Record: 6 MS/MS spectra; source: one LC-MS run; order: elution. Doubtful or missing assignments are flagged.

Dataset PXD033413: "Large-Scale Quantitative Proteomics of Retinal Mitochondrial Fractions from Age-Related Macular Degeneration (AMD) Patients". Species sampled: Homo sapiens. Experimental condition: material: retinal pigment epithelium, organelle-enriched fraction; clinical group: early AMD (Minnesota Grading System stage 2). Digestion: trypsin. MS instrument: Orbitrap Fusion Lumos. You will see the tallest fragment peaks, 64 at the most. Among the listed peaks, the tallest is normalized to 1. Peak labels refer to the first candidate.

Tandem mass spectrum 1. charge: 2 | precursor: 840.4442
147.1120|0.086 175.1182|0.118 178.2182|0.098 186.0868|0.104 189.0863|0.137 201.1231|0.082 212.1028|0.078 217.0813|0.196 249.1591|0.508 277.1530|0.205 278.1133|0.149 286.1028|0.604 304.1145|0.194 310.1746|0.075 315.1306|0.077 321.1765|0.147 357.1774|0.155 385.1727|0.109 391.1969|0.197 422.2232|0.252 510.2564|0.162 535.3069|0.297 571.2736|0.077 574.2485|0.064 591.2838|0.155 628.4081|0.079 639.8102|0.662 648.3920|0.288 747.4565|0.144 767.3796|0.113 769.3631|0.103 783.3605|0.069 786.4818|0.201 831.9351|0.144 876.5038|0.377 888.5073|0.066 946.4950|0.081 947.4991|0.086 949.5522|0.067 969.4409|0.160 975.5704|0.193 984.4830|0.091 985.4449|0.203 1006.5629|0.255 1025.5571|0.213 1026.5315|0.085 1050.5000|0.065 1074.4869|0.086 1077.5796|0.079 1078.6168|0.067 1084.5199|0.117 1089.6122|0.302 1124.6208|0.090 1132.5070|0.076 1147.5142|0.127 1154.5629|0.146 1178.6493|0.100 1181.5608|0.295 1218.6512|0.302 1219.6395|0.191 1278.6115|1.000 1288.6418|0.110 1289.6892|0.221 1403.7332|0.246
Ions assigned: 147.1120: y1+ | 249.1591: a2+ | 277.1530: b2+ | 315.1306: int(NAE) | 321.1765: y3+ | 391.1969: b3+ | 422.2232: y4+ | 535.3069: y5+ | 574.2485: b5-NH3+ | 591.2838: b5+ | 648.3920: y6+ | 747.4565: y7+ | 831.9351: prec-NH3++ | 876.5038: y8+ | 975.5704: y9+ | 1089.6122: y10+ | 1218.6512: y11+ | 1289.6892: y12+ | 1403.7332: y13+
Peptide call: LYNAENVEVILTSSK (0.99)
Modified residues: none
Monoisotopic mass: 1678.8778 Da
Backbone bonds with an ion: 12 of 14
Protein match: Cytochrome P450 4V2 (CYP4V2, Q6ZWL3)
Taxon: Homo sapiens
Observed mass: 1678.874 Da

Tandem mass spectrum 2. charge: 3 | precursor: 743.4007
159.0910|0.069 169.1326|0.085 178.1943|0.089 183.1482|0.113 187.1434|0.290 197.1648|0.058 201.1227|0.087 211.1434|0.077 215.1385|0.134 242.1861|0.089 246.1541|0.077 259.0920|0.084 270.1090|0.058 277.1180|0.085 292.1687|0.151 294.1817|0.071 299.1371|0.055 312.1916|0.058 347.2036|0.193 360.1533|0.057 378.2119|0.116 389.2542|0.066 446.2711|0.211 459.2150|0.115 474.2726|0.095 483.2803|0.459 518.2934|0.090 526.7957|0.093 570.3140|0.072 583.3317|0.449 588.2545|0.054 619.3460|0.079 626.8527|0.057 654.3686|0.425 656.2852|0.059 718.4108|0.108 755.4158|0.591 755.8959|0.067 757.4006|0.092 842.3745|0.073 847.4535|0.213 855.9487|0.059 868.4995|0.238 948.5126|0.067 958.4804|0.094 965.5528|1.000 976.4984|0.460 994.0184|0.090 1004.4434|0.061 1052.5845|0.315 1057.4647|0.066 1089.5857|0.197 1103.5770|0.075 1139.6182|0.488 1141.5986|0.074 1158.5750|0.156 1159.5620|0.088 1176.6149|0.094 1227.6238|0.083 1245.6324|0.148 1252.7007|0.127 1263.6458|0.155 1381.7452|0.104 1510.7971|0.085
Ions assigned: 183.1482: int(PL-CO) | 187.1434: int(LT-CO) | 201.1227: int(TV) | 211.1434: int(PL) | 215.1385: int(LT) | 242.1861: b2+ | 246.1541: y2+ | 259.0920: int(EE) | 277.1180: int(FE) | 292.1687: y5++ | 294.1817: int(PLT-H2O) | 312.1916: int(PLT) | 347.2036: y3+ | 378.2119: y7++ | 389.2542: b3+ | 446.2711: y4+ | 474.2726: y9-H2O++ | 483.2803: y9++ | 518.2934: b4+ | 526.7957: y10++ | 570.3140: y11++ | 583.3317: y5+ | 619.3460: b5+ | 626.8527: y12++ | 654.3686: y6+ | 718.4108: b6+ | 755.4158: y7+ | 755.8959: y14++ | 847.4535: b7+ | 855.9487: y16++ | 868.4995: y8+ | 958.4804: b8-H2O+ | 965.5528: y9+ | 976.4984: b8+ | 994.0184: y18++ | 1052.5845: y10+ | 1089.5857: b9+ | 1139.6182: y11+ | 1176.6149: b10+ | 1245.6324: b11-H2O+ | 1252.7007: y12+ | 1263.6458: b11+ | 1381.7452: y13+ | 1510.7971: y14+
Peptide call: KLFETVEELSSPLTAHVTGR(+14.02) (0.85)
Modified residues: methylation on R20
Monoisotopic mass: 2227.1848 Da
Backbone bonds with an ion: 17 of 19
Protein match: Retinoid isomerohydrolase (RPE65, Q16518)
Taxon: Homo sapiens
Observed mass: 2227.180 Da

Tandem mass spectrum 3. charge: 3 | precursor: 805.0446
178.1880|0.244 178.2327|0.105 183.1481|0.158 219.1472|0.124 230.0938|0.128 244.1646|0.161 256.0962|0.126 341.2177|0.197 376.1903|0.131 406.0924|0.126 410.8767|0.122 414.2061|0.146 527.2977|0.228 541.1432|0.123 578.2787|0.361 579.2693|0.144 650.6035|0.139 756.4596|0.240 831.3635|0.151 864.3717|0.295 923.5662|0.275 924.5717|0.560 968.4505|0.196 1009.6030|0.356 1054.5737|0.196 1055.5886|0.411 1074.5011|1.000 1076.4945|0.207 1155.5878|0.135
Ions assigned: 219.1472: a2+ | 244.1646: y2+ | 376.1903: b3+ | 864.3717: y8+ | 968.4505: b8+ | 1074.5011: y10+
Peptide call: VFEYMALNPC(+57.02)IPLSGGC(+57.02)C(+57.02)VPK selected as M+1 (0.90)
Modified residues: carbamidomethylation on C10, carbamidomethylation on C17 and carbamidomethylation on C18
Monoisotopic mass: 2411.1146 Da
Backbone bonds with an ion: 5 of 20
Protein match: Mitochondrial potassium channel ATP-binding subunit (ABCB8, Q9NUT2)
Taxon: Homo sapiens
Observed mass: 2412.112 Da (M+1 peak)

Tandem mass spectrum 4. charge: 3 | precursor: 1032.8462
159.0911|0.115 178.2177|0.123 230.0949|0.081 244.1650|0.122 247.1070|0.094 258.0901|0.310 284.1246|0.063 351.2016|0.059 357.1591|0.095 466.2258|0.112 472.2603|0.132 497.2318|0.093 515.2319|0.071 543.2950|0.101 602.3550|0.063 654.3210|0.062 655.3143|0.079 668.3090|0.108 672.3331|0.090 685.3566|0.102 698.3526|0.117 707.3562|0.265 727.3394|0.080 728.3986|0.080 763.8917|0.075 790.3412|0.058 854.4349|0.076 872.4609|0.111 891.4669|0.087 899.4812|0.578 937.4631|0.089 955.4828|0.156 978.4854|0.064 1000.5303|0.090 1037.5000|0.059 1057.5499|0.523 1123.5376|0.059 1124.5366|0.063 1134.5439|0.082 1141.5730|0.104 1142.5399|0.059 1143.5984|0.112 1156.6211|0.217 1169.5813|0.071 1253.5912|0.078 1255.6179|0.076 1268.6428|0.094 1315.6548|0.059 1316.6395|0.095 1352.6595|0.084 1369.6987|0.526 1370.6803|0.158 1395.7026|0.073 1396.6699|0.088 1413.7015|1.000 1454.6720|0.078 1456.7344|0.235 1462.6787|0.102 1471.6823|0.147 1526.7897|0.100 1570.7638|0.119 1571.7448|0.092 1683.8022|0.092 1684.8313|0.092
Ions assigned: 159.0911: imm W | 230.0949: int(PC(+57.02)-CO) | 258.0901: int(PC(+57.02)) | 357.1591: int(PC(+57.02)V) | 497.2318: int(PAEQA) | 602.3550: y5+ | 698.3526: y13-H2O++ | 707.3562: y13++ | 763.8917: y14++ | 854.4349: b10+ | 899.4812: y8+ | 937.4631: b11-H2O+ | 955.4828: b11+ | 978.4854: y19++ | 1000.5303: y9+ | 1057.5499: y10+ | 1123.5376: b12-H2O+ | 1124.5366: b12-NH3+ | 1141.5730: b12+ | 1156.6211: y11+ | 1253.5912: b13-NH3+ | 1316.6395: y12+ | 1395.7026: y13-H2O+ | 1413.7015: y13+ | 1454.6720: b16-NH3+ | 1471.6823: b16+ | 1526.7897: y14+ | 1570.7638: b17+
Peptide call: SLGPLGGGSQTWEGSGVLPC(+57.02)VGTPAEQALE(+14.02)K (0.35)
Observed mass: 3095.517 Da

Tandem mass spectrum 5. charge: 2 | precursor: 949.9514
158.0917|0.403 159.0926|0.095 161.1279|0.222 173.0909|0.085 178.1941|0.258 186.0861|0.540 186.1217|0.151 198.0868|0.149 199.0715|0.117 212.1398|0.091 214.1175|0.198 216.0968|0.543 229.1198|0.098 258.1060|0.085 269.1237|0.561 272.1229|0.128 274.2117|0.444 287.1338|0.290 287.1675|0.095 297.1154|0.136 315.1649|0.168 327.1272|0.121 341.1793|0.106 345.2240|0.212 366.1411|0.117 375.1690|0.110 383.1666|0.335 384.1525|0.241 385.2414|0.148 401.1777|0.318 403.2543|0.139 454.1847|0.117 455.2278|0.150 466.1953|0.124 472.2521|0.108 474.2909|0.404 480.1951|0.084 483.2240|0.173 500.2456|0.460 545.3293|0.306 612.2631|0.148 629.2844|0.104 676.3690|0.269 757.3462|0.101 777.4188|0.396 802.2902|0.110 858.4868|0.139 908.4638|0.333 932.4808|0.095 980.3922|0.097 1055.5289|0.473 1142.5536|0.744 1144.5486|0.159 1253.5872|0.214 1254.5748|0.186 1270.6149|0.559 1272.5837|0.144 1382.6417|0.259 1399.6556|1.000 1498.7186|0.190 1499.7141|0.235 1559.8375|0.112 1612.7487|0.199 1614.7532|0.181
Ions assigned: -
Peptide call: none found
Observed mass: 1897.888 Da

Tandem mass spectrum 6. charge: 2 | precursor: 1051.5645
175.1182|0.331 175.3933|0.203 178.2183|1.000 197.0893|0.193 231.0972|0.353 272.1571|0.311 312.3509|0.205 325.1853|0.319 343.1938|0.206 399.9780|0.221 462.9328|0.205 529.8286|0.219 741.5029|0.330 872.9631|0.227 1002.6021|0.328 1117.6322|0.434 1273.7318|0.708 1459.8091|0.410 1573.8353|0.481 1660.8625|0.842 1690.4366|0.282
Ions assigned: 175.1182: y1+ | 272.1571: b3+ | 325.1853: b4-H2O+ | 343.1938: b4+ | 741.5029: y7+ | 1002.6021: y9+ | 1117.6322: y10+ | 1273.7318: y12+ | 1459.8091: y14+ | 1573.8353: y15+ | 1660.8625: y16+
Peptide call: GLTAVSNN(+0.98)AGVDNFGLGLLLR (0.55); else GLTAVSN(+0.98)NAGVDNFGLGLLLR (0.40)
Localization is not certain.
Protein match: Succinyl-CoA:3-ketoacid coenzyme A transferase 1, mitochondrial (OXCT1, P55809)
Taxon: Homo sapiens
Observed mass: 2101.114 Da